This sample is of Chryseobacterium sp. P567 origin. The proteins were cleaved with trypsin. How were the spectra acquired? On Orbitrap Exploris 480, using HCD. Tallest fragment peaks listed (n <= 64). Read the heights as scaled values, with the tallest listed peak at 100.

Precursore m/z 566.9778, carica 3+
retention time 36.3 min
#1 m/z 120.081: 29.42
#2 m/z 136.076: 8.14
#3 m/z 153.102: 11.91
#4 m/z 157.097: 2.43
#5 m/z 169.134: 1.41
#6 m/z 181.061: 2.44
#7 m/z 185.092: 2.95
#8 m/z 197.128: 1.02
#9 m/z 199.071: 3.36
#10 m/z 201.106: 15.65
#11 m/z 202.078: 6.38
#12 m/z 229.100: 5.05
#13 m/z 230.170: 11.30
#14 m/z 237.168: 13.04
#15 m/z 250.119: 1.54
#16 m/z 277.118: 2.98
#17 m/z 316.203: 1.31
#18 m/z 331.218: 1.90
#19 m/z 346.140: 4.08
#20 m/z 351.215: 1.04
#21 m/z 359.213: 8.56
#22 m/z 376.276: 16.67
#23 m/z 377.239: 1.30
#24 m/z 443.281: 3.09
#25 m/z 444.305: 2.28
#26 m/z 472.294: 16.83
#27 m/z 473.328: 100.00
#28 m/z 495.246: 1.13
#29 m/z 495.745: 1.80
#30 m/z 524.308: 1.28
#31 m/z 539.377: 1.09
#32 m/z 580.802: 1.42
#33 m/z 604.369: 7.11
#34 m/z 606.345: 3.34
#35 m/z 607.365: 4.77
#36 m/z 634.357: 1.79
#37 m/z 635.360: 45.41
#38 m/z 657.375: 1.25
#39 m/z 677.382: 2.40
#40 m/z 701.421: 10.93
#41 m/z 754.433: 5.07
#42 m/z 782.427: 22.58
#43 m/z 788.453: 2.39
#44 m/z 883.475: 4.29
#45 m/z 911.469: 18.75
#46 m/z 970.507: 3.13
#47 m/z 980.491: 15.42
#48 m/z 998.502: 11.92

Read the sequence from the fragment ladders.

From precursor m/z 566.9778 and charge 3+, the neutral mass comes to 1697.912 Da.

y ladder (C-terminus first), start = water + proton (19.018):
y1 376.276: +357.258 = K(+229.16)
y2 473.328: +97.052 = P
y3 604.369: +131.041 = M
y4 701.421: +97.052 = P
y5 788.453: +87.032 = S
MH+ - last y ion: 910.47 = a gap (residues unknown)

b series, reading in from the N-terminus, initial value a proton (1.007):
b1 359.213: +358.206 = E with the terminal +229.16
b2 472.294: +113.081 = L/I
b3 635.360: +163.066 = Y
b4 782.427: +147.067 = F
b5 911.469: +129.042 = E
b6 998.502: +87.033 = S

The peptide that matches is [+229.1629]-ELYFESPMPK[+229.1629], with a calculated mass of 1697.910 Da. Note that the steps do not separate L from I.

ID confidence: 99%
Interpreted peaks: immonium F (120.081), immonium Y (136.076), internal-SP-CO (157.097), internal-SP (185.092), internal-PM-CO (201.106), internal-PM (229.100), whole tag (230.170), y2(2+) (237.168), internal-FE (277.118), a1 (331.218), y4(2+) (351.215), b1 (359.213), y1 (376.276), a2 (444.305), b2 (472.294), y2 (473.328), y3 (604.369), a3 (607.365), b3 (635.360), y4 (701.421), a4 (754.433), b4 (782.427), y5 (788.453), a5 (883.475), b5 (911.469), a6 (970.507), b6-H2O (980.491), b6 (998.502)